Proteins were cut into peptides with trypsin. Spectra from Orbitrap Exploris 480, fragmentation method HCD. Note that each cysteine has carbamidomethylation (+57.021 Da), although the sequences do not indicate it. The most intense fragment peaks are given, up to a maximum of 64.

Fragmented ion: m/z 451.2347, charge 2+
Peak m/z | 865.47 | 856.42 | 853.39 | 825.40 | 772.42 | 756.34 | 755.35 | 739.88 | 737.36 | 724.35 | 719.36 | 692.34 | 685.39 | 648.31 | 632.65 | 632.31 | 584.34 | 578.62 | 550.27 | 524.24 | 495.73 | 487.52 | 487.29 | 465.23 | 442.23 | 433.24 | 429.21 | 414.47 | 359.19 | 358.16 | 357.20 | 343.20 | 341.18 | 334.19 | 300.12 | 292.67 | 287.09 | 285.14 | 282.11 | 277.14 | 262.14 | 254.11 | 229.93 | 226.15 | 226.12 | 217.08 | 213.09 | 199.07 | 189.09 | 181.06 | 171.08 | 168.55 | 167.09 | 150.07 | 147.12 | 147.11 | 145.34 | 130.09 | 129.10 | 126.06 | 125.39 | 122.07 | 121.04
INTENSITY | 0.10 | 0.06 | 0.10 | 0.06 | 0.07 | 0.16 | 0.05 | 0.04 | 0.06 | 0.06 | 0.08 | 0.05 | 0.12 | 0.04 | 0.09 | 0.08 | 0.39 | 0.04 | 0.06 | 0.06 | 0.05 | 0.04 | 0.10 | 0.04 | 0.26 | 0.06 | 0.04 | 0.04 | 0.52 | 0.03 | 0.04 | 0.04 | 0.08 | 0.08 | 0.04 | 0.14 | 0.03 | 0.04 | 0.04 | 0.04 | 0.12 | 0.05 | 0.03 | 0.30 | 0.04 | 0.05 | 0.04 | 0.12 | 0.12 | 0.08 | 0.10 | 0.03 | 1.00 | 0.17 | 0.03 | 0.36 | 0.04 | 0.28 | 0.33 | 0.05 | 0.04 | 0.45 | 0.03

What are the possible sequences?
ESTPKPDK, probability 0.99

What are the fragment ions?
359.19: y3+; 584.34: y5+; 147.11: y1+; 129.10: y1-H2O+; 226.15: internal PK; 130.09: y1-NH3+; 442.23: prec-H2O++; 292.67: y5++; 199.07: b2-H2O+; 262.14: y2+; 189.09: a2+; 685.39: y6+; 487.29: y4+; 334.19: y6-H2O++; 341.18: y3-H2O+; 772.42: y7+; 755.35: b7+; 217.08: b2+; 300.12: b3-H2O+; 343.20: y6++; 213.09: internal PD

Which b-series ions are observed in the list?
b2 and b7.

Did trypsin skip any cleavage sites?
The peptide contains none.